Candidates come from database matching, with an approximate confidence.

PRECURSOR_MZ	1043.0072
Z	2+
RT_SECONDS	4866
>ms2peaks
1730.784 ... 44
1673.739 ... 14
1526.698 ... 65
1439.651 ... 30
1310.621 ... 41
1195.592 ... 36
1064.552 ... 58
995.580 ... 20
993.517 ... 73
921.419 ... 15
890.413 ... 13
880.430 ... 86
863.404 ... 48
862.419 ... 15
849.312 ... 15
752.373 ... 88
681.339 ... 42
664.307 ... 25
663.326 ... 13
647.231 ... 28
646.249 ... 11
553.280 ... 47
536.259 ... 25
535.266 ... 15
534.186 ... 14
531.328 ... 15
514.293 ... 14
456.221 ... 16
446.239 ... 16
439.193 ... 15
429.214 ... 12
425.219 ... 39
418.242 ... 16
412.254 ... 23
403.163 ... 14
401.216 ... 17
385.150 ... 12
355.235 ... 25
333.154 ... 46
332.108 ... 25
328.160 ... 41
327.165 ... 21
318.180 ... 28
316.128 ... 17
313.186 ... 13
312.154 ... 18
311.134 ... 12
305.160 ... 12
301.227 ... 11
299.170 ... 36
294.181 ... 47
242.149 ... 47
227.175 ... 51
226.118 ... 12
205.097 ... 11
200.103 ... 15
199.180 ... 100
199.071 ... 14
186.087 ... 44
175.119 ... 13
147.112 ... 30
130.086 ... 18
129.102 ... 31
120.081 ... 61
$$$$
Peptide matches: {"LLQGFSEDMAIQAQQMFK": "99%"}
PTMs: none
Theoretical neutral mass: 2084.0071 Da
Error: -3.5 ppm
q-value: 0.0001
Protein: Histone acetyltransferase type B catalytic subunit (Hat1, Q8BY71)
Protein positions: 302-319
Taxon: Mus musculus
Neutral mass: 2084.000 Da
Ions assigned: 147.112 = y1 +K; 294.181 = y2 +F; 425.219 = y3 +M; 553.280 = y4 +Q; 681.339 = y5 +Q; 752.373 = y6 +A; 880.430 = y7 +Q; 993.517 = y8 +I; 1064.552 = y9 +A; 1195.592 = y10 +M; 1310.621 = y11 +D; 1439.651 = y12 +E; 1526.698 = y13 +S; 1730.784 = y15 +GF; 227.175 = b2 +LL; 355.235 = b3 +Q; 412.254 = b4 +G; 890.413 = b8; 129.102 = y1-H2O; 130.086 = y1-NH3; 535.266 = y4-H2O; 536.259 = y4-NH3; 664.307 = y5-NH3; 863.404 = y7-NH3; 921.419 = y16-NH3++; 199.180 = a2; 186.087 = internal QG; 200.103 = internal QA; 205.097 = internal GF; 242.149 = internal LQ; 299.170 = internal LQG; 313.186 = internal AIQ; 328.160 = internal QAQ; 332.108 = internal SED; 333.154 = internal QGF; 446.239 = internal LQGF; 456.221 = internal QAQQ; 120.081 = imm(F)

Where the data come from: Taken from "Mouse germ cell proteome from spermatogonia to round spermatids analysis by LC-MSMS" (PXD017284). The biological source of the sample is Mus musculus. Conditions of this sample: material: male germ cells; fraction: fraction 5. The digesting enzyme was trypsin. Instrument: Q Exactive HF; fragmentation: HCD.